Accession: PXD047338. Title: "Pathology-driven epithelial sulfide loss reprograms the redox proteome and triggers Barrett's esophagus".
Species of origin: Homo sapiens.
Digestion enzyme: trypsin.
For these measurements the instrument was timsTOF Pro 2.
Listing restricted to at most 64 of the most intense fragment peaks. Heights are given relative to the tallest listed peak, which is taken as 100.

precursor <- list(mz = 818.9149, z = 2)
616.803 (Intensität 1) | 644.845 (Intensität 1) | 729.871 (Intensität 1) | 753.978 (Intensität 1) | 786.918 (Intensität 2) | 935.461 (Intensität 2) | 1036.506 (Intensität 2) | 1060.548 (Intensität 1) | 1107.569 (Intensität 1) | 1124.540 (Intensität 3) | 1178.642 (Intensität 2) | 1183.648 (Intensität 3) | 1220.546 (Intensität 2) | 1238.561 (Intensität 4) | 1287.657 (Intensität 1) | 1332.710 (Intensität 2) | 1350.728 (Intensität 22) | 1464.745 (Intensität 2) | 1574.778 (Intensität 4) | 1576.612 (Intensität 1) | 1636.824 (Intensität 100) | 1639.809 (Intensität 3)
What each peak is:
935.461: y8
1036.506: y9
1238.561: y11
1464.745: y13
1220.546: y11-H2O
1287.657: y12-CH4SO
786.918: precursor-CH4SO 2+
1636.824: precursor
Best hit: TALIN(+0.98)STGEEVAM(+15.99)RK
Est. probability: 0.65